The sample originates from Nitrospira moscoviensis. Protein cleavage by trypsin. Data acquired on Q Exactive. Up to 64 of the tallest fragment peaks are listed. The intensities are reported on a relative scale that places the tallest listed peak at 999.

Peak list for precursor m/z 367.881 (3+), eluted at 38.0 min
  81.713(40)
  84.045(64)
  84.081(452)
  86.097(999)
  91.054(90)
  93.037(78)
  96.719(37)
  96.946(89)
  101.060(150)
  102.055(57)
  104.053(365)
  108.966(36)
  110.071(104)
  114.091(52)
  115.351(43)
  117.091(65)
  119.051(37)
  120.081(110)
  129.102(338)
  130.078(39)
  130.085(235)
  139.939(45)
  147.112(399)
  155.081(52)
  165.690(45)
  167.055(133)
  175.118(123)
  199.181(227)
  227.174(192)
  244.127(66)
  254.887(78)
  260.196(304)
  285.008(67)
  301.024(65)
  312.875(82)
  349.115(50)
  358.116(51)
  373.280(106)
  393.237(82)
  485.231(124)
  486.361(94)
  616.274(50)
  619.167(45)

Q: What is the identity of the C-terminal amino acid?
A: Lysine (K).

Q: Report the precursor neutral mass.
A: That works out to 1100.621 Da: (m/z − 1.00728) × 3.

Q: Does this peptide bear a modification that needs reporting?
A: No.

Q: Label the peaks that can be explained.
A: y1 (147.112) | y2 (260.196) | y3 (373.280) | y4 (486.361) | b2 (244.127) | b5 (485.231) | b6 (616.274) | y1-H2O (129.102) | y1-NH3 (130.085) | int GP (155.081) | int LL-CO (199.181) | int LL (227.174) | K-NH3 immonium (84.081) | L/I immonium (86.097) | M immonium (104.053)

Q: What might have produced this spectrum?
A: KDGPSMLLIK (confident, 99%)

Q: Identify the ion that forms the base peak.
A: What appears at m/z 86.097 is L/I immonium, namely the immonium ion of leucine or isoleucine.

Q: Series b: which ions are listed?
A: b2, b5 and b6.